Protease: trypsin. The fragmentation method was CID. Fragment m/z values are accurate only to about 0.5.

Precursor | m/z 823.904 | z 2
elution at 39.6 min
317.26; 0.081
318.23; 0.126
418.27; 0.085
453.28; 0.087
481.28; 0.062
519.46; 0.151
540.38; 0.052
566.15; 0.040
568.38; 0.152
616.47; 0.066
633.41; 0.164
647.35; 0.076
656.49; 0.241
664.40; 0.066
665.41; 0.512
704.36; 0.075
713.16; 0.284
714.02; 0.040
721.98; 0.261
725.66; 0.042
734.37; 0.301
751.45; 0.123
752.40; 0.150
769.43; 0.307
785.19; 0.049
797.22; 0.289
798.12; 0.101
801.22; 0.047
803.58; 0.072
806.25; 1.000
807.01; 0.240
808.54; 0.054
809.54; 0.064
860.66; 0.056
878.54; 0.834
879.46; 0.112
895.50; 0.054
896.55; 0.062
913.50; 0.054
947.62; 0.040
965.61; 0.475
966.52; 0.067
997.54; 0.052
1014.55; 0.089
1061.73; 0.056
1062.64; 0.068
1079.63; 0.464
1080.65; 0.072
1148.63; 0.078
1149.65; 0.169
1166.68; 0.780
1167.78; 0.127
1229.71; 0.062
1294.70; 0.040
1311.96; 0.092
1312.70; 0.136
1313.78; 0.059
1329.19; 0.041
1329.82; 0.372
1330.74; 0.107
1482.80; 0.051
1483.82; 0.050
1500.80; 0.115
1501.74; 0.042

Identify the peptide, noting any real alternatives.
GFIYSNSGSTNTTGLK [99%]

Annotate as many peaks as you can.
317.26 y3
418.27 y4
519.46 y5
633.41 y6
734.37 y7
878.54 y9
965.61 y10
1079.63 y11
1166.68 y12
1329.82 y13
721.98 y14++
318.23 b3
481.28 b4
568.38 b5
769.43 b7
913.50 b9
1014.55 b10
1229.71 b12
1500.80 b15
616.47 y6-NH3
803.58 y8-H2O
860.66 y9-H2O
947.62 y10-H2O
1061.73 y11-H2O
1062.64 y11-NH3
1148.63 y12-H2O
1149.65 y12-NH3
656.49 y13-H2O++
713.16 y14-H2O++
664.40 b6-H2O
751.45 b7-H2O
752.40 b7-NH3
808.54 b8-H2O
809.54 b8-NH3
895.50 b9-H2O
896.55 b9-NH3
997.54 b10-NH3
1482.80 b15-H2O
453.28 a4
665.41 b6-NH3 or y13++
1312.70 b13-H2O or y13-NH3
879.46 y9 isotope
966.52 y10 isotope
1080.65 y11 isotope
1167.78 y12 isotope
1501.74 b15 isotope

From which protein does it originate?
Putative cell wall binding repeat-containing protein (SAMN02745229_04032, A0A1M6G673, Butyrivibrio fibrisolvens), residues 247 to 262.

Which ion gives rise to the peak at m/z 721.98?
The signal at m/z 721.98 corresponds to y14++, namely the last 14 residues (IYSNSGSTNTTGLK), charge 2+.

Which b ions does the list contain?
b3, b4, b5, b7, b9, b10, b12 and b15.

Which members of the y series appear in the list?
y3, y4, y5, y6, y7, y9, y10, y11, y12, y13 and y14.